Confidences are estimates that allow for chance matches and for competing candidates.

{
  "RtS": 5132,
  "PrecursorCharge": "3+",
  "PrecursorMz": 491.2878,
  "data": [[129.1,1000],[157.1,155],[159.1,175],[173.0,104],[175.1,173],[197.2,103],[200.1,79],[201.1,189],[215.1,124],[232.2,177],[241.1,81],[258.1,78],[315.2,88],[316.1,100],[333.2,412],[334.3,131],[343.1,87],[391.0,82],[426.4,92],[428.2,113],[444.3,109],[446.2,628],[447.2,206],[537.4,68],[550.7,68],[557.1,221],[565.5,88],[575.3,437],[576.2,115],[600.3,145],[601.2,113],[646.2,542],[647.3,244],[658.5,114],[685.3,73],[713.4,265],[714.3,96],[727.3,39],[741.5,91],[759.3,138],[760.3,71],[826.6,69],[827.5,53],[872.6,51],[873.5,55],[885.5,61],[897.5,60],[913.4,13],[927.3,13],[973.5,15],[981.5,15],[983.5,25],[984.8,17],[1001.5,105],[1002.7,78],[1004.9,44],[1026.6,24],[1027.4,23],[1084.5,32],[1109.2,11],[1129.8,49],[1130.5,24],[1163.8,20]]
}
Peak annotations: 129.1 (a2+); 157.1 (b2+); 175.1 (y1+); 215.1 (y2-NH3+); 232.2 (y2+); 315.2 (y3-H2O+ or a4+); 316.1 (y3-NH3+); 333.2 (y3+); 343.1 (b4+); 446.2 (y4+); 447.2 (y4+ isotope); 565.5 (y10++); 575.3 (y5+); 576.2 (y5+ isotope); 600.3 (b6+); 646.2 (y6+); 647.3 (y6+ isotope); 658.5 (y12++); 713.4 (b7+); 714.3 (b7+ isotope); 759.3 (y7+); 760.3 (y7+ isotope); 826.6 (b8+); 872.6 (y8+); 897.5 (b9+); 983.5 (y9-H2O+); 1001.5 (y9+); 1002.7 (y9+ isotope); 1026.6 (b10+); 1129.8 (y10+)
Proposed peptides:
* GVSVKEILAELTGR	99%
Elemental formula: C64H114N18O21
Theoretical neutral mass: 1470.8406 Da
Error: +0.7 ppm
Explained intensity: 71%
Bonds covered: 11 of 13
Neutral mass: 1470.842 Da
Order taken from the database: G1-V2, S3-V4

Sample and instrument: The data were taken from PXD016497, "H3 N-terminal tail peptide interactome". Origin (species): Xenopus laevis. The protease here was trypsin. Which instrument and fragmentation? Orbitrap Fusion and HCD. Fragment tolerance: 0.5 m/z.